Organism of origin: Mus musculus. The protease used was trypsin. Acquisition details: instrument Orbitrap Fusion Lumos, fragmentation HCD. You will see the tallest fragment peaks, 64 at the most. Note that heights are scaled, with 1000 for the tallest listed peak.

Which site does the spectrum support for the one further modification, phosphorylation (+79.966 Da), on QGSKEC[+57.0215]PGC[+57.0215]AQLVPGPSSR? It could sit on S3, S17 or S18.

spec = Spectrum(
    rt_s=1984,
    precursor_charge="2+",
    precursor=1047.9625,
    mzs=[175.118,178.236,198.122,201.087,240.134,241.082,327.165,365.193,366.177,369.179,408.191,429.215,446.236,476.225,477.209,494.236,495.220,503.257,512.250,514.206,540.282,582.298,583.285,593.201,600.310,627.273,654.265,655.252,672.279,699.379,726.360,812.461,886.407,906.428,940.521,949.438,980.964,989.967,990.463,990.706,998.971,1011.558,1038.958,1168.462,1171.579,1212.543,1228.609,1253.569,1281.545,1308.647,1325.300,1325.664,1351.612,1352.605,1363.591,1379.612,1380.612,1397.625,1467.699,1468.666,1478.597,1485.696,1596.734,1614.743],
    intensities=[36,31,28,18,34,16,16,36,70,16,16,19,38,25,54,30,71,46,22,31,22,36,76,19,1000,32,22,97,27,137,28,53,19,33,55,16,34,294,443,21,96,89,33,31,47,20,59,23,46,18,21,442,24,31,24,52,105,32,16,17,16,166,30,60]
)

Putting the modification on S3 matches y6 at 600.310, y13 at 1325.664 and y14 at 1485.696; putting it on S17 does not. y6 at 600.310, y13 at 1325.664 and y14 at 1485.696: consistent with S3, not with S18. The answer is S3, corresponding to QGS[+79.9663]KEC[+57.0215]PGC[+57.0215]AQLVPGPSSR.

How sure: 99%
Matched peaks: 175.118 is y1, 446.236 is y4, 503.257 is y5, 512.250 is b5-H3PO4, 514.206 is internal PGC[+57.0215]AQ, 582.298 is y6-H2O, 583.285 is y6-NH3, 593.201 is b5-NH3, 600.310 is y6, 672.279 is b6-H3PO4, 699.379 is y7, 812.461 is y8, 906.428 is y17-H3PO4++, 940.521 is y9, 998.971 is precursor-H3PO4++, 1011.558 is y10, 1038.958 is precursor-H2O++, 1171.579 is y11, 1228.609 is y12, 1308.647 is y13-NH3, 1325.664 is y13, 1397.625 is b13-H3PO4, 1468.666 is y14-NH3, 1485.696 is y14, 1596.734 is y15-H2O, 1614.743 is y15